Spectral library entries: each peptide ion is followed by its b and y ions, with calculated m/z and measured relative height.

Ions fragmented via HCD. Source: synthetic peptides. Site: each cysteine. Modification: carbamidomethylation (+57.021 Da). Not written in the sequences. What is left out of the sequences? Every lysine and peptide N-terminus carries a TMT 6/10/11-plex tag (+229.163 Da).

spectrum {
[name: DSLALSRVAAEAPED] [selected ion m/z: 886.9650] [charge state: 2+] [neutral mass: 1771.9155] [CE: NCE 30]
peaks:
263.087 <5.00> (y2)
345.197 <39.99> (b1)
360.140 <100.00> (y3)
431.177 <23.00> (y4)
432.229 <15.00> (b2)
486.787 <10.00> (b7++)
536.322 <8.00> (b8++)
545.313 <18.99> (b3)
571.840 <12.00> (b9++)
607.359 <14.00> (b10++)
616.350 <18.01> (b4)
631.257 <3.00> (y6)
707.399 <87.01> (b12++)
729.434 <14.00> (b5)
755.925 <10.00> (b13++)
816.466 <5.00> (b6)
820.446 <83.98> (b14++)
1071.636 <3.00> (b8)
1142.673 <6.00> (b9)
1157.580 <8.00> (y11)
1213.710 <4.00> (b10)
1228.617 <13.00> (y12)
1413.790 <28.00> (b12)
1428.733 <18.99> (y14)
}

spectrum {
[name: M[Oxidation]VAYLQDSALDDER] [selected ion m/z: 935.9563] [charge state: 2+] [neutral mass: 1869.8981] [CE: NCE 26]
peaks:
175.119 <20.00> (y1)
304.162 <100.00> (y2)
377.206 <20.00> (b1)
419.188 <33.33> (y3)
476.274 <13.33> (b2)
547.311 <13.33> (b3)
710.374 <13.33> (b4)
805.369 <66.65> (y7)
823.459 <13.33> (b5)
920.396 <6.67> (y8)
1048.454 <13.33> (y9)
1066.544 <26.66> (b7)
1161.538 <13.33> (y10)
1324.602 <13.33> (y11)
1395.639 <13.33> (y12)
1452.724 <6.67> (b11)
1494.707 <13.33> (y13)
1567.751 <20.00> (b12)
}

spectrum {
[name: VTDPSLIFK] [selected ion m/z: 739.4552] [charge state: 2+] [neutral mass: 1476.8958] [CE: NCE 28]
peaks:
329.239 <18.01> (b1)
376.276 <10.00> (y1)
430.286 <6.00> (b2)
523.344 <13.00> (y2)
545.313 <100.00> (b3)
636.428 <5.00> (y3)
729.398 <1.00> (b5)
836.544 <1.00> (y5)
842.482 <4.00> (b6)
933.597 <60.01> (y6)
955.566 <5.00> (b7)
1048.624 <3.00> (y7)
1102.635 <3.00> (b8)
1149.672 <9.00> (y8)
}

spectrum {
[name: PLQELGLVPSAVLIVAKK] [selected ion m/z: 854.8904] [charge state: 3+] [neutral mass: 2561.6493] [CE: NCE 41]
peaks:
367.270 <3.00> (y2++)
376.276 <34.01> (y1)
402.789 <9.00> (y3++)
440.307 <35.01> (b2)
452.323 <11.00> (y4++)
508.865 <10.00> (y5++)
565.407 <9.00> (y6++)
568.366 <29.00> (b3)
614.941 <5.00> (y7++)
650.460 <6.00> (y8++)
697.408 <60.99> (b4)
733.534 <24.00> (y2)
742.502 <15.00> (y10++)
804.571 <39.99> (y3)
810.492 <23.00> (b5)
867.514 <100.00> (b6)
903.639 <37.99> (y4)
980.598 <68.99> (b7)
1016.723 <21.00> (y5)
1079.666 <50.98> (b8)
1129.807 <14.00> (y6)
1228.876 <4.00> (y7)
1299.913 <2.00> (y8)
1334.788 <2.00> (b11)
1386.945 <1.00> (y9)
1483.998 <11.00> (y10)
}

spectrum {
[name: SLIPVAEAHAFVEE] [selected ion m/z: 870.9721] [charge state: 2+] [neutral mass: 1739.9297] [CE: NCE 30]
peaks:
277.103 <2.00> (y2)
317.202 <2.00> (b1)
376.171 <1.00> (y3)
430.286 <10.00> (b2)
543.370 <32.01> (b3)
574.337 <66.02> (b9++)
609.856 <100.00> (b10++)
683.390 <62.99> (b11++)
731.336 <6.00> (y6)
732.924 <36.01> (b12++)
739.492 <6.00> (b5)
797.446 <22.00> (b13++)
802.373 <2.00> (y7)
810.529 <5.00> (b6)
939.571 <11.00> (b7)
1010.608 <29.00> (b8)
1147.667 <3.00> (b9)
1198.574 <4.00> (y11)
}

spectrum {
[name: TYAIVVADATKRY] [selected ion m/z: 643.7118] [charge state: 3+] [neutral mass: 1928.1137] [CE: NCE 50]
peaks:
182.081 <1.00> (y1)
331.218 <50.00> (b1)
338.182 <6.00> (y2)
434.266 <6.00> (y5++)
494.281 <64.99> (b2)
565.318 <100.00> (b3)
678.402 <42.99> (b4)
777.471 <9.00> (b5)
867.525 <7.00> (y5)
876.539 <1.00> (b6)
982.552 <1.00> (y6)
1053.589 <1.00> (y7)
1152.657 <2.00> (y8)
1251.726 <1.00> (y9)
}

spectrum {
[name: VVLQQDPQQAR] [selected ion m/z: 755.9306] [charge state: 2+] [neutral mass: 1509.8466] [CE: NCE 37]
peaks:
175.119 <10.00> (y1)
246.156 <2.00> (y2)
329.239 <27.00> (b1)
374.215 <2.00> (y3)
428.307 <23.00> (b2)
541.391 <13.00> (b3)
599.326 <100.00> (y5)
669.450 <9.00> (b4)
714.353 <1.00> (y6)
797.508 <4.00> (b5)
842.411 <2.00> (y7)
912.535 <27.00> (b6)
970.470 <4.00> (y8)
1083.554 <5.00> (y9)
1182.623 <6.00> (y10)
}

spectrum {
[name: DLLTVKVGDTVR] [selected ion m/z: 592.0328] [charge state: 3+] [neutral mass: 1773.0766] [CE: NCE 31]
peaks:
175.119 <36.01> (y1)
274.187 <2.00> (y2)
345.197 <9.00> (b1)
375.235 <50.00> (y3)
458.281 <4.00> (b2)
502.309 <4.00> (y7++)
547.283 <4.00> (y5)
551.843 <4.00> (y8++)
564.873 <20.00> (b6++)
571.365 <7.00> (b3)
602.367 <5.00> (y9++)
614.407 <10.00> (b7++)
642.918 <4.00> (b8++)
646.352 <4.00> (y6)
658.909 <8.00> (y10++)
672.413 <4.00> (b4)
700.432 <100.00> (b9++)
715.451 <14.00> (y11++)
750.956 <21.00> (b10++)
771.481 <2.00> (b5)
800.490 <24.00> (b11++)
1003.610 <2.00> (y7)
}

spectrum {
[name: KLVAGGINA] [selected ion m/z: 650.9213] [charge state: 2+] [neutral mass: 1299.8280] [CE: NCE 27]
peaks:
204.098 <18.99> (y2)
431.225 <3.00> (y5)
435.812 <20.00> (b4++)
464.323 <8.00> (b5++)
492.834 <21.00> (b6++)
502.262 <4.00> (y6)
549.376 <100.00> (b7++)
587.428 <5.00> (b1)
606.397 <96.00> (b8++)
700.512 <4.00> (b2)
799.581 <8.00> (b3)
870.618 <8.00> (b4)
927.639 <4.00> (b5)
984.661 <4.00> (b6)
1097.745 <13.00> (b7)
}

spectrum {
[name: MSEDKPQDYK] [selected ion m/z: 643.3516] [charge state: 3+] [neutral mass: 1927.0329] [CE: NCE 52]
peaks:
361.211 <79.98> (b1)
376.276 <75.00> (y1)
448.243 <42.99> (b2)
525.289 <4.00> (b5++)
539.339 <95.02> (y2)
577.285 <30.00> (b3)
654.366 <16.00> (y3)
692.312 <100.00> (b4)
782.425 <6.00> (y4)
879.477 <25.00> (y5)
}

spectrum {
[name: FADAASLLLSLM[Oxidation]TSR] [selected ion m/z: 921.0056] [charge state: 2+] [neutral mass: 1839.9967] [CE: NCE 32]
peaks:
175.119 <13.00> (y1)
262.151 <7.00> (y2)
363.199 <5.00> (y3)
377.239 <34.01> (b1)
448.276 <20.00> (b2)
510.234 <1.00> (y4)
563.303 <100.00> (b3)
623.318 <2.00> (y5)
634.340 <18.99> (b4)
705.377 <21.00> (b5)
710.350 <7.00> (y6)
792.409 <16.00> (b6)
823.434 <6.00> (y7)
905.493 <24.00> (b7)
936.518 <6.00> (y8)
1018.577 <27.00> (b8)
1049.602 <4.00> (y9)
1131.661 <16.00> (b9)
1136.634 <9.00> (y10)
1207.672 <7.00> (y11)
1218.693 <9.00> (b10)
1278.709 <24.00> (y12)
1331.777 <2.00> (b11)
1393.736 <7.00> (y13)
1464.773 <8.00> (y14)
1478.813 <2.00> (b12)
1666.892 <1.00> (b14)
}